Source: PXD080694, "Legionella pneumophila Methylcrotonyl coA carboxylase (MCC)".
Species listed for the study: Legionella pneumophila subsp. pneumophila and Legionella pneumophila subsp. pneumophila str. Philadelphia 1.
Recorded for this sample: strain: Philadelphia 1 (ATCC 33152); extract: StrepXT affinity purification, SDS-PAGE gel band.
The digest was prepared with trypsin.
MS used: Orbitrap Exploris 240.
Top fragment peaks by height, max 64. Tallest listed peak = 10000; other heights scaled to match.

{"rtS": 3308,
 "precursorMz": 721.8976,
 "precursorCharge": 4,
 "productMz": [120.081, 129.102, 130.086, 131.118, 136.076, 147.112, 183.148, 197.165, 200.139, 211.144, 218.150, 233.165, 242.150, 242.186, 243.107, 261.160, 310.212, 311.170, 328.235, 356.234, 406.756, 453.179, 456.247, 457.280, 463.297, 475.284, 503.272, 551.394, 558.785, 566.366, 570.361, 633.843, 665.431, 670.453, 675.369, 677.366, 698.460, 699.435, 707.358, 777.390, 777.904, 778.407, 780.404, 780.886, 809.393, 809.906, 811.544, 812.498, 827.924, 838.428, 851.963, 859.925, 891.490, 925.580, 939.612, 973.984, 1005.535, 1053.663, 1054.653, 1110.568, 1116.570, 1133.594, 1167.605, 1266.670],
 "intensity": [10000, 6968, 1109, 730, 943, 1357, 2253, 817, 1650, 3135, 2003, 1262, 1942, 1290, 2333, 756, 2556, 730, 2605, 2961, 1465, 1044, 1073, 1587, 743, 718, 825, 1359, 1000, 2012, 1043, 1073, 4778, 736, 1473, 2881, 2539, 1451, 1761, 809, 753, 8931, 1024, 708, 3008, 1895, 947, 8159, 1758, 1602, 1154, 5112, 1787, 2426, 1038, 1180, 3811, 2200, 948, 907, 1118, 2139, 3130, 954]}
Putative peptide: KIPLVFLQNITGFM(ox)VGSK(cam)YEASGIAK
Probability correct: 70%
Next best: something unlisted, probability 30%
Precursor neutral mass: 2883.561 Da
Labelled peaks: 147.112 = y1 | 218.150 = y2 | 475.284 = y5 | 675.369 = y7 | 838.428 = y8 | 1110.568 = y10 | 1167.605 = y11 | 1266.670 = y12 | 633.843 = y12 2+ | 707.358 = y13 2+ | 780.886 = y14 2+ | 809.393 = y15 2+ | 859.925 = y16 2+ | 242.186 = b2 | 551.394 = b5 | 698.460 = b6 | 811.544 = b7 | 939.612 = b8 | 1053.663 = b9 | 129.102 = y1-H2O | 130.086 = y1-NH3 | 200.139 = y2-H2O | 457.280 = y5-H2O | 1005.535 = y9-H2O | 503.272 = y9-H2O 2+ | 827.924 = y16-CH4SO 2+ | 242.150 = internal GIA | 310.212 = internal PLV | 453.179 = internal TGFM(ox) | 570.361 = internal PLVFL | 120.081 = imm. F | 136.076 = imm. Y